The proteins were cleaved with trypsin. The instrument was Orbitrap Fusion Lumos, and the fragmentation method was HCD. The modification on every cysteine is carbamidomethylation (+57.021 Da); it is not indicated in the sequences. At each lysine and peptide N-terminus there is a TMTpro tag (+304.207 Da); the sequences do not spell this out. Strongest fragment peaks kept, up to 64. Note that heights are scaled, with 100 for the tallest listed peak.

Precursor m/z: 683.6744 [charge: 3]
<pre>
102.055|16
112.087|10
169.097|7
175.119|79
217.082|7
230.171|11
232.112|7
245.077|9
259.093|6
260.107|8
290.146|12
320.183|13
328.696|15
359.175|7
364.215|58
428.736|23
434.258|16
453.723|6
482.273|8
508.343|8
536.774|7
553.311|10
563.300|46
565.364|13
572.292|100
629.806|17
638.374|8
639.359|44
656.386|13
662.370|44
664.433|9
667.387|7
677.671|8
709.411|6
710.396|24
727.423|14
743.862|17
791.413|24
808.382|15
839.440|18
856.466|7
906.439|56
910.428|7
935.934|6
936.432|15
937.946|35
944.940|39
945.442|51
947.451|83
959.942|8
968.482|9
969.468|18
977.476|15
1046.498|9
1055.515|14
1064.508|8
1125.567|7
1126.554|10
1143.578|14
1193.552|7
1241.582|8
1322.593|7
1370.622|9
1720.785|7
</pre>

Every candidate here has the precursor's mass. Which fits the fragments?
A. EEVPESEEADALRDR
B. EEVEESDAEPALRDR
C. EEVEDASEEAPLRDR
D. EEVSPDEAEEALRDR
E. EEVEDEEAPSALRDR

EEVEDASEEAPLRDR, candidate C.

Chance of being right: 0.99
Matched peaks: 102.06 Imm-E, 112.09 Imm-R-NH3, 169.10 internal AP, 175.12 y1, 217.08 internal SE, 245.08 internal ED, 259.09 internal EE, 290.15 y2, 320.18 y5-NH3^2, 328.70 y5^2, 364.22 y6^2, 428.74 y7^2, 434.26 b1, 482.27 internal PLRD, 536.77 y9^2, 563.30 b2, 572.29 y10^2, 629.81 y11^2, 638.37 y5-H2O, 639.36 y5-NH3, 656.39 y5, 662.37 b3, 677.67 precursor-H2O^3, 709.41 y6-H2O, 710.40 y6-NH3, 727.42 y6, 743.86 y13^2, 791.41 b4, 808.38 y14^2, 839.44 y7-NH3, 856.47 y7, 906.44 b5, 937.95 b14^2, 968.48 y8-NH3, 977.48 b6, 1046.50 b7-H2O, 1055.52 y9-NH3, 1064.51 b7, 1125.57 y10-H2O, 1126.55 y10-NH3, 1143.58 y10, 1193.55 b8, 1241.58 y11-NH3, 1322.59 b9, 1370.62 y12-NH3